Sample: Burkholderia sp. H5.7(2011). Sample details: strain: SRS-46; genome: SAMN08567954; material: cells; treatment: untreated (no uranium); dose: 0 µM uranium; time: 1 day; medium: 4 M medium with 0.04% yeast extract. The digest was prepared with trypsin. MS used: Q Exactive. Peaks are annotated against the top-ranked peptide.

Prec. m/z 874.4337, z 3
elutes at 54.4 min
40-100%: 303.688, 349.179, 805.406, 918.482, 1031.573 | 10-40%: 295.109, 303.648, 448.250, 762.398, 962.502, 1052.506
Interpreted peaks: 295.109 b2; 349.179 y3; 448.250 y4; 805.406 y7; 918.482 y8; 1031.573 y9
Putative peptide: YMIAQANAAIDENGQLIDELVSSR (probable)
Calculated monoisotopic mass: 2620.2803 Da
Precursor error: -0.4 ppm
Share of listed intensity explained: 68%
Cleavages seen: 6 of 23
Measured neutral mass: 2620.279 Da
Stretches of unproven order: Y1-M2, I3-Q15, D18-L20, S22-R24